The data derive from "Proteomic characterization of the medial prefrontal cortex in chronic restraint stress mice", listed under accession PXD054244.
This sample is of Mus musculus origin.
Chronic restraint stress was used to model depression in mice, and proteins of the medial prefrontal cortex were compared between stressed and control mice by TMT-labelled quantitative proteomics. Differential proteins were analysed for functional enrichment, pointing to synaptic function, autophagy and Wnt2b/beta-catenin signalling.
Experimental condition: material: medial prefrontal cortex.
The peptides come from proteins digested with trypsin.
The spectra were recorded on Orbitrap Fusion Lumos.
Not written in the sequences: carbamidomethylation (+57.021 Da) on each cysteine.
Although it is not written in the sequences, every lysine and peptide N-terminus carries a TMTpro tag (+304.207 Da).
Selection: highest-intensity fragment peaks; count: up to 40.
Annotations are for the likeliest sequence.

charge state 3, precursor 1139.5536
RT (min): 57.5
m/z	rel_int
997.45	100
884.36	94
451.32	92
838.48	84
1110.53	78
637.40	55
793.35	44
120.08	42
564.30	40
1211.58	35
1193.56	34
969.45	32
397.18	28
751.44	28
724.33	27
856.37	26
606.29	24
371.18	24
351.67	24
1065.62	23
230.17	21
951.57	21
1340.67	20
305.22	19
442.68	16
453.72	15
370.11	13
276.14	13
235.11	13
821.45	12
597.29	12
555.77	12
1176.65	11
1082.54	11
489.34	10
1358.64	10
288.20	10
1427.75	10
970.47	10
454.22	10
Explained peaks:
* 997.45 = b6+
* 884.36 = b5+
* 451.32 = y1+
* 838.48 = y4+
* 1110.53 = b7+
* 637.40 = y2+
* 120.08 = imm F
* 564.30 = b3+
* 1211.58 = b8+
* 1193.56 = b8-H2O+
* 969.45 = a6+
* 751.44 = y3+
* 724.33 = b4+
* 856.37 = a5+
* 1065.62 = y6+
* 951.57 = y5+
* 305.22 = tag ion
* 276.14 = int. FQ
* 235.11 = int. FS
* 821.45 = y4-NH3+
* 1176.65 = y7-NH3+
* 1082.54 = a7+
* 1358.64 = b9+
Peptide matches: {"GSDCCLLTFSVDDSQSFQNLSNWK": 0.99}
Modified residues: only the fixed ones
Formula: C135[13C]14H228N34[15N]4O49S2
Error: +2.3 ppm
Explained intensity: 75%
Measured neutral mass: 3415.639 Da